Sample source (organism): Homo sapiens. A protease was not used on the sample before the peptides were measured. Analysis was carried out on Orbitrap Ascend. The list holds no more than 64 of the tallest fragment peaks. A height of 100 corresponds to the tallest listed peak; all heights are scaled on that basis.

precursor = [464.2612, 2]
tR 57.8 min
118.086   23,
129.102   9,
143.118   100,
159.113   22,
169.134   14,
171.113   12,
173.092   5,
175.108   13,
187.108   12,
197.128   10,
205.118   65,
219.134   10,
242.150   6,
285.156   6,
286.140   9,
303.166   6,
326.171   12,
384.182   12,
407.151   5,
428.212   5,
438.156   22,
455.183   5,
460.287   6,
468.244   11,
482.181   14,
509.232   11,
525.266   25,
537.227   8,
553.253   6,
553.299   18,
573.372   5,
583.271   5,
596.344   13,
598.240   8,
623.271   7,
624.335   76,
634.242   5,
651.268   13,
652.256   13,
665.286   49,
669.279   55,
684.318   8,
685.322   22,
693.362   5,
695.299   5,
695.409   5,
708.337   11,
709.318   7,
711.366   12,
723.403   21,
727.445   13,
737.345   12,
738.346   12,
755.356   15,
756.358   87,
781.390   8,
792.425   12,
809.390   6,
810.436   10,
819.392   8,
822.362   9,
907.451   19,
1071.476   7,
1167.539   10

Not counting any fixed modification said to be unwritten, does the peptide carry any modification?
No, none to report.

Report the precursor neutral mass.
Neutral mass = 2 × (m/z − 1.00728) = 926.508 Da.

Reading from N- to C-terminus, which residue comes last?
Valine (V).

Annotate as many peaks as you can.
y1+ = 118.09, y2+ = 205.12, b2+ = 197.13, b5+ = 553.30, b6+ = 624.34, b7+ = 723.40, b8+ = 810.44, y2-H2O+ = 187.11, b8-H2O+ = 792.43, a2+ = 169.13, a6+ = 596.34, a7+ = 695.41, int PVE = 326.17, int VEQA = 428.21, int PVEQA = 525.27

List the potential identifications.
VPVEQAVSV, probability 99%

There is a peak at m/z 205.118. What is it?
Ion: y2+. m/z: 205.118. Corresponds to the last 2 residues (SV), charge 1+.

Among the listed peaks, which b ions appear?
b2, b5, b6, b7 and b8.